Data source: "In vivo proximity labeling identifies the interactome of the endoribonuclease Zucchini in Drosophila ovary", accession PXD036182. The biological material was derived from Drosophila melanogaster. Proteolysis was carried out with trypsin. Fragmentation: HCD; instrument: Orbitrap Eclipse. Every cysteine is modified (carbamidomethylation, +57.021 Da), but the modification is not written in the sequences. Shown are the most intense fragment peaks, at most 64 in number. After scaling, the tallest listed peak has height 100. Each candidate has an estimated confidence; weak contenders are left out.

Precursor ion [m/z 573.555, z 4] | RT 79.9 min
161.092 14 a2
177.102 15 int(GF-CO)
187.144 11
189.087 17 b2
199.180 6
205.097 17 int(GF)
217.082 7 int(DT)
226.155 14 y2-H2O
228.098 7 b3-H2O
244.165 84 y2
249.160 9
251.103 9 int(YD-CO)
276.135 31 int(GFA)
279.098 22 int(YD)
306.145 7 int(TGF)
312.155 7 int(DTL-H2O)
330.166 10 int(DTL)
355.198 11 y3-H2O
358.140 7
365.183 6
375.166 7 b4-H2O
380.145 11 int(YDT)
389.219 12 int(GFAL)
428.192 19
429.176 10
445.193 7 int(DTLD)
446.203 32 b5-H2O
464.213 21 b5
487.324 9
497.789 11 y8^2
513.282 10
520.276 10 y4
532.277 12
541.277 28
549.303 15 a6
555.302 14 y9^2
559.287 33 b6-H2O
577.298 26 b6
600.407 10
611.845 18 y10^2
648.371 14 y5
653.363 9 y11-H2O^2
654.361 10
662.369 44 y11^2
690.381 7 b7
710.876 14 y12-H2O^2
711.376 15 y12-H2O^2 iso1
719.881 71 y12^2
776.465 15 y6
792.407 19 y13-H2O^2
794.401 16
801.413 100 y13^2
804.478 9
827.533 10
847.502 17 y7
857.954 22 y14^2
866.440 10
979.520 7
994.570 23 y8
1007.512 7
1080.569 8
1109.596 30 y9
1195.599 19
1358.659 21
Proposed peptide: STGFALIYDTLDFAKKFEPK (confident, 99%)
Elemental formula: C109H163N23O31
Matched intensity: 78%
Bond coverage: 14 of 19
Protein match: 40S ribosomal protein S24 (RpS24, Q9W229)
Species: Drosophila melanogaster
Observed mass: 2290.191 Da
Order taken from the database: S1-T2, G3-A5, F17-E18, P19-K20
Probable co-eluting peptide: RPFVYMVNLLVGALK, charge 3, m/z 574.00; its peaks: 487.32 y5 | 600.41 y6 | 794.40 b6 | 827.53 y8 | 1007.51 b8